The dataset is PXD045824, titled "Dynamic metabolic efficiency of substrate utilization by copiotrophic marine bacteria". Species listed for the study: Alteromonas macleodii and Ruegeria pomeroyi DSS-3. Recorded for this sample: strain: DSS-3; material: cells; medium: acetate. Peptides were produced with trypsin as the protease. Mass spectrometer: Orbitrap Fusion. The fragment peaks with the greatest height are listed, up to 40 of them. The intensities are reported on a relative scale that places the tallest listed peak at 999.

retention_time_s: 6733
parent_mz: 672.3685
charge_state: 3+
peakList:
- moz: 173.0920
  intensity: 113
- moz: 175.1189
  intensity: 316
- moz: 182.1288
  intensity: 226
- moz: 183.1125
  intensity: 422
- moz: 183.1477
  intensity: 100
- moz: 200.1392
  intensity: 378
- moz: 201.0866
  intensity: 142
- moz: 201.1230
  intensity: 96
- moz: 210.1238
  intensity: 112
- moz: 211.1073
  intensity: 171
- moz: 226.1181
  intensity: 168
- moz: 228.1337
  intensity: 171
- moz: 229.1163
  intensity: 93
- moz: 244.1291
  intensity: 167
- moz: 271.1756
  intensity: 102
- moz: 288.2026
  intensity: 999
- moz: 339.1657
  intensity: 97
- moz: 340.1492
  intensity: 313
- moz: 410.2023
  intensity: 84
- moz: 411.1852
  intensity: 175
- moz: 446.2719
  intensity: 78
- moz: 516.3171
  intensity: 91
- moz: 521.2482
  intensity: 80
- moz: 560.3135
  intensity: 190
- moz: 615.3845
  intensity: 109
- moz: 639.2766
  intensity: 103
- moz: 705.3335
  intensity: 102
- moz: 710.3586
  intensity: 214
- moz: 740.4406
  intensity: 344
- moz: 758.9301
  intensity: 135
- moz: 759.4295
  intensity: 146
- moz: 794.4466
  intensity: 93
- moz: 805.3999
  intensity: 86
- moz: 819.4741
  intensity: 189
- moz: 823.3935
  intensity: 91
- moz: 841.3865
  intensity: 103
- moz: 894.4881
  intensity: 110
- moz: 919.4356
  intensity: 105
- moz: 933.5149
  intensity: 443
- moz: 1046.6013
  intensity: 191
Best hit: QVEAAGGIDKINGFVLDLR
Match confidence: 99%
Mods: none; Formula: C89H147N25O28; Calculated mass: 2014.0847 Da; Precursor error: -0.5 ppm; Matched intensity: 66%; Cleavages seen: 10 of 18; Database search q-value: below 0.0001; Measured neutral mass: 2014.084 Da
Annotation:
int(EA-CO)	173.0920
y1	175.1189
a2	200.1392
int(EA)	201.0866
b2-H2O	210.1238
b2-NH3	211.1073
b2	228.1337
int(DK)	244.1291
y2-NH3	271.1756
y2	288.2026
b3-H2O	339.1657
b3-NH3	340.1492
b4-H2O	410.2023
b4-NH3	411.1852
y4	516.3171
y5	615.3845
y14^2	758.9301
y14^2 M+1	759.4295
y15^2	794.4466
y7	819.4741
b9-H2O	823.3935
y17^2	894.4881
y8	933.5149
y9	1046.6013